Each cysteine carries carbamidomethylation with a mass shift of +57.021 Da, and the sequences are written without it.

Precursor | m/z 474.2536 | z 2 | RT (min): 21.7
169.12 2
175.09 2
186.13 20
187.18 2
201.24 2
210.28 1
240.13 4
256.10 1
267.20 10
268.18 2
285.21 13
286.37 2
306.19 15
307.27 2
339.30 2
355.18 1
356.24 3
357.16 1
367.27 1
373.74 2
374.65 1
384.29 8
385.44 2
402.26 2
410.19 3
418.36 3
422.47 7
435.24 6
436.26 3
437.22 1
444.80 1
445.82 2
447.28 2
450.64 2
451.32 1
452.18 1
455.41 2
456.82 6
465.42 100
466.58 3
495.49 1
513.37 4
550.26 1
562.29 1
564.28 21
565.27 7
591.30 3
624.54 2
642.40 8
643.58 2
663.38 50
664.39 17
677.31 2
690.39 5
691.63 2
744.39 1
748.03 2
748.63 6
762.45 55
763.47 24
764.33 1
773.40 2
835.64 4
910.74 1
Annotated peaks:
mz,ion
306.19,y2
435.24,y3
564.28,y4
663.38,y5
762.45,y6
186.13,b2
285.21,b3
384.29,b4
513.37,b5
642.40,b6
267.20,b3-18
465.42,p-18^2
385.44,b4 isotope
436.26,y3 isotope
565.27,y4 isotope
643.58,b6 isotope
664.39,y5 isotope
763.47,y6 isotope
Potential peptides:
1) GKVVEEMR | confident, 99%
PTMs: none
Elemental formula: C39H70N12O13S
Calculated monoisotopic mass: 946.4906 Da
Bonds covered: 5 of 7
Species: Thermaerobacillus caldiproteolyticus

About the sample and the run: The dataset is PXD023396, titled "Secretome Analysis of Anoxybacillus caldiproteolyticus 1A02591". The biological material was derived from Thermaerobacillus caldiproteolyticus. Sample details: strain: 1A02591; material: culture supernatant (secretome); medium: casein medium (0.3% casein, 0.2% yeast extract, artificial seawater, pH 7.5); time: 12 h growth at 55°C; extract: TCA/acetone precipitated proteins, trypsin digest; genome: JAEILW000000000. Digestion protease: trypsin. Peptides were fragmented with CID and the spectra were recorded on LTQ Orbitrap Elite. Low-resolution MS/MS; allow 0.5 m/z on fragment masses.